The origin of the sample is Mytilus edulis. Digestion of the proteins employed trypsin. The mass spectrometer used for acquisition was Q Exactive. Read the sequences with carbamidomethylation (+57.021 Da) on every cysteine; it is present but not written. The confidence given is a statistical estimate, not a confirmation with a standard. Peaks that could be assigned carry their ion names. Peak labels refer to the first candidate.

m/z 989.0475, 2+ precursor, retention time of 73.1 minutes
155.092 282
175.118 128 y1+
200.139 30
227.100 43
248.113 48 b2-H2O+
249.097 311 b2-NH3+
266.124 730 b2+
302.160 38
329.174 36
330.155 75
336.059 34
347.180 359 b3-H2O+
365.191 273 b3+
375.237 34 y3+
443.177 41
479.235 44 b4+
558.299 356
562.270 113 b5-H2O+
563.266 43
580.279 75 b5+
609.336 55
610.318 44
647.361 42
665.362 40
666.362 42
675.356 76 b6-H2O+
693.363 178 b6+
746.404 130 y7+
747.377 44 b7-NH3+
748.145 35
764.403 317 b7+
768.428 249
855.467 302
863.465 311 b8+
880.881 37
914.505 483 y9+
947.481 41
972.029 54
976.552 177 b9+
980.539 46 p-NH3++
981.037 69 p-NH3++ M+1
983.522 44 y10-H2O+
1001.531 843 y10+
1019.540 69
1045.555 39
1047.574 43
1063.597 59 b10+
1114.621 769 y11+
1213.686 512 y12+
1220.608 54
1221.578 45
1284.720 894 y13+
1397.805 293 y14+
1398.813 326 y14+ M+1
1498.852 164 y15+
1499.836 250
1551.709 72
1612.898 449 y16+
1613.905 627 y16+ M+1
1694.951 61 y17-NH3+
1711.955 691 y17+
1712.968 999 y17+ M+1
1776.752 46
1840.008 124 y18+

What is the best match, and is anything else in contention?
HQVNTLAVISPAGQVSSIR
Estimated probability: 99%

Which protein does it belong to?
Galectin (MEDL_52989, A0A8S3UEL1), residues 127 to 145.